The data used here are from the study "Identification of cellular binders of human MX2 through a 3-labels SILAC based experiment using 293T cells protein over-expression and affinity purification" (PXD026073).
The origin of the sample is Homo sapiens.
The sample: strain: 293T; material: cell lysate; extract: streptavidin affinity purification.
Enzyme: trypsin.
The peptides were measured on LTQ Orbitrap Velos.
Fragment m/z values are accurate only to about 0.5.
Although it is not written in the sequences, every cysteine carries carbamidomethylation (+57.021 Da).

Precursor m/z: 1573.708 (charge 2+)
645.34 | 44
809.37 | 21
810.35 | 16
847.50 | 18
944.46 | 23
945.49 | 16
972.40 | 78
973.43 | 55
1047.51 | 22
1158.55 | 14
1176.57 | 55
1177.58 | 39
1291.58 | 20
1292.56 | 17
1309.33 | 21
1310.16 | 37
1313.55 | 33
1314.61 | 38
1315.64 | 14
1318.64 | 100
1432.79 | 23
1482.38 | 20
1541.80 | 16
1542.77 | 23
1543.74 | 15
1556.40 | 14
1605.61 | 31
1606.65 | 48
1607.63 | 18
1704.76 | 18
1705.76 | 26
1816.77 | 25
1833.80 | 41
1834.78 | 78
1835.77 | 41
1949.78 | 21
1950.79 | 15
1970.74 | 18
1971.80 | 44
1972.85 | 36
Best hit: ALVLDCHYPEDEVGQEDEAESDIFSIR(+10) [very likely]
Modifications: a heavy SILAC label on R27 | Calculated monoisotopic mass: 3145.4062 Da | Matched intensity: 47% | Bonds covered: 10 of 26 | Residues the ladder does not order: A1-H7, P9-D11, G14-E16, A19-E20, S21-D22, I23-R27
Annotation:
645.34 | 44 = y5
809.37 | 21 = b7
810.35 | 16 = ?
847.50 | 18 = y7
944.46 | 23 = a8
945.49 | 16 = ?
972.40 | 78 = b8
973.43 | 55 = b8+i
1047.51 | 22 = y9
1158.55 | 14 = y10-H2O
1176.57 | 55 = y10
1177.58 | 39 = y10+i
1291.58 | 20 = y11
1292.56 | 17 = y11+i
1309.33 | 21 = ?
1310.16 | 37 = ?
1313.55 | 33 = b11
1314.61 | 38 = ?
1315.64 | 14 = ?
1318.64 | 100 = ?
1432.79 | 23 = ?
1482.38 | 20 = ?
1541.80 | 16 = b13
1542.77 | 23 = ?
1543.74 | 15 = ?
1556.40 | 14 = ?
1605.61 | 31 = y14
1606.65 | 48 = ?
1607.63 | 18 = ?
1704.76 | 18 = y15
1705.76 | 26 = ?
1816.77 | 25 = y16-NH3
1833.80 | 41 = y16
1834.78 | 78 = ?
1835.77 | 41 = ?
1949.78 | 21 = ?
1950.79 | 15 = ?
1970.74 | 18 = b17
1971.80 | 44 = ?
1972.85 | 36 = ?